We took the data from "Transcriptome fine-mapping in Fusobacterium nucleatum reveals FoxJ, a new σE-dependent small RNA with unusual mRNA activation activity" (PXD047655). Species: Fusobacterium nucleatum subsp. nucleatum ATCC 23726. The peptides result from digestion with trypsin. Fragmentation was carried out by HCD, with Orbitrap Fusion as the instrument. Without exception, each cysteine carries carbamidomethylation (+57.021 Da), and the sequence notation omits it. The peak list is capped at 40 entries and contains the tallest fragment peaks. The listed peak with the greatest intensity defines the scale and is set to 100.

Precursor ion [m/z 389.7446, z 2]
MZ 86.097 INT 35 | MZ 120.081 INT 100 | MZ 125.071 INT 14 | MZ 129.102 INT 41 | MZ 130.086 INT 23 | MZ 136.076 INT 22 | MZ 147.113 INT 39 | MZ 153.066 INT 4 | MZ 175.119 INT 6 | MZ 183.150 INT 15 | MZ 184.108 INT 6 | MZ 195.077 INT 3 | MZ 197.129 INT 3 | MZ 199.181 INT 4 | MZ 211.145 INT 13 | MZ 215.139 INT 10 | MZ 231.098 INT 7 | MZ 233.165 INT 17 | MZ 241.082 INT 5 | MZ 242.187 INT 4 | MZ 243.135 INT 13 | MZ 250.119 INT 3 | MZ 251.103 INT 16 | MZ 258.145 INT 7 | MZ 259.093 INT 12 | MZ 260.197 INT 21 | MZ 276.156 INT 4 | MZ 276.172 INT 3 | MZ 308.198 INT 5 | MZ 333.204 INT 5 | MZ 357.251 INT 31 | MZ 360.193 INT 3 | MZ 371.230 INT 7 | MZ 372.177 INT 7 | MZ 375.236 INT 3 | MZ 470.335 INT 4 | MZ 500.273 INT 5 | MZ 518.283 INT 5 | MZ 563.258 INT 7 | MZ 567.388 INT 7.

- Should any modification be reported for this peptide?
  No, there is none to report.

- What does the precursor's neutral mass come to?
  Subtract 1.00728 from the m/z and multiply the result by 2: 777.475 Da.

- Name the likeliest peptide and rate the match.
  NPPLPLK [near certain]

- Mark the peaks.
  - 129.102: y1-H2O
- 147.113: y1
- 86.097: imm(L/I)
- 357.251: y3
- 130.086: y1-NH3
- 260.197: y2
- 567.388: y5
- 184.108: a2
- 308.198: internal PPL
- 470.335: y4
- 242.187: y2-H2O
- 195.077: b2-NH3

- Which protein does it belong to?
  DNA topoisomerase 1 (topA, D5RCN1), residues 254 to 260.

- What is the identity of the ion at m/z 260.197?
  Ion y2 is the peak at m/z 260.197: the last 2 residues (LK), charge 1+.

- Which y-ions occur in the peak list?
  y1, y2, y3, y4 and y5.

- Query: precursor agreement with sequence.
  With a calculated m/z of 389.7447, the error comes to -0.3 ppm.